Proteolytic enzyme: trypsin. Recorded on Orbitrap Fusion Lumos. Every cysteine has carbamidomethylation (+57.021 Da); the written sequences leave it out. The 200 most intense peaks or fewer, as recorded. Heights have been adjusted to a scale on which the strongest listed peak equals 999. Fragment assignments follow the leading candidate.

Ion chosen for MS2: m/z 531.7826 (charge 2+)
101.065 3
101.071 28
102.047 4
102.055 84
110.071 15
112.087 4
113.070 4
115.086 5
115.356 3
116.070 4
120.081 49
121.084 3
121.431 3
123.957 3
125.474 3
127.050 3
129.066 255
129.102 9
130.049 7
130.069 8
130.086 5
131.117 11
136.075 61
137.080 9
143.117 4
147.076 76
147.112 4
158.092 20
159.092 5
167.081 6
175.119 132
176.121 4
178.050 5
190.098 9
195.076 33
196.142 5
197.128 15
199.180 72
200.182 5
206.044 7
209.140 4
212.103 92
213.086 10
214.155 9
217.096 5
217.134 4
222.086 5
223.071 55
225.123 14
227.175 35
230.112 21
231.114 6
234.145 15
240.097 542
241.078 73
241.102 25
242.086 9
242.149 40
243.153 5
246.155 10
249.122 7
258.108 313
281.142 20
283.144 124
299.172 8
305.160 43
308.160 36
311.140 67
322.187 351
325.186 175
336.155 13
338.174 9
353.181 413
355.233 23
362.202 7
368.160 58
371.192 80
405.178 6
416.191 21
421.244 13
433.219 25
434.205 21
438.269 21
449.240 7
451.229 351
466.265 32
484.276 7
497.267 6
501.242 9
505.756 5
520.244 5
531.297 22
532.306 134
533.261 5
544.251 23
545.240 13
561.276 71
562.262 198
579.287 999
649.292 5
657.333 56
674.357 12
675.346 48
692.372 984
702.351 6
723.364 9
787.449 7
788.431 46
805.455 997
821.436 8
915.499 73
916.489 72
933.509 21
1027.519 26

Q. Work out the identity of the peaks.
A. 175.119 is y_1; 322.187 is y_2; 451.229 is y_3; 579.287 is y_4; 692.372 is y_5; 805.455 is y_6; 933.509 is y_7; 258.108 is b_2; 371.192 is b_3; 484.276 is b_4; 158.092 is y_1-NH3; 305.160 is y_2-NH3; 433.219 is y_3-H2O; 434.205 is y_3-NH3; 561.276 is y_4-H2O; 562.262 is y_4-NH3; 281.142 is y_4-H2O++; 674.357 is y_5-H2O; 675.346 is y_5-NH3; 338.174 is y_5-NH3++; 787.449 is y_6-H2O; 788.431 is y_6-NH3; 915.499 is y_7-H2O; 916.489 is y_7-NH3; 240.097 is b_2-H2O; 241.078 is b_2-NH3; 353.181 is b_3-H2O; 466.265 is b_4-H2O; 723.364 is b_6-H2O; 102.055 is a_1; 230.112 is a_2; 199.180 is internal-LL-CO; 214.155 is internal-QL-CO; 227.175 is internal-LL; 242.149 is internal-QL; 355.233 is internal-QLL; 405.178 is internal-QEF; 101.071 is imm. Q; 112.087 is imm. R-NH3; 120.081 is imm. F; 121.084 is imm. F 13C; 176.121 is y_1 13C; 200.182 is internal-LL-CO 13C; 231.114 is a_2 13C; 241.102 is b_2-H2O 13C; 243.153 is internal-QL 13C

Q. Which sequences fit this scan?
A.
1) EQLLQEFR (confident)

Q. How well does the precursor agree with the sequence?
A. Error +0.1 ppm vs. calculated m/z 531.7826.

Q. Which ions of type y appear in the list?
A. y1, y2, y3, y4, y5, y6 and y7.

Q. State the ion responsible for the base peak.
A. m/z 579.287 is due to y_4, that is, the last 4 residues (QEFR), charge 1+.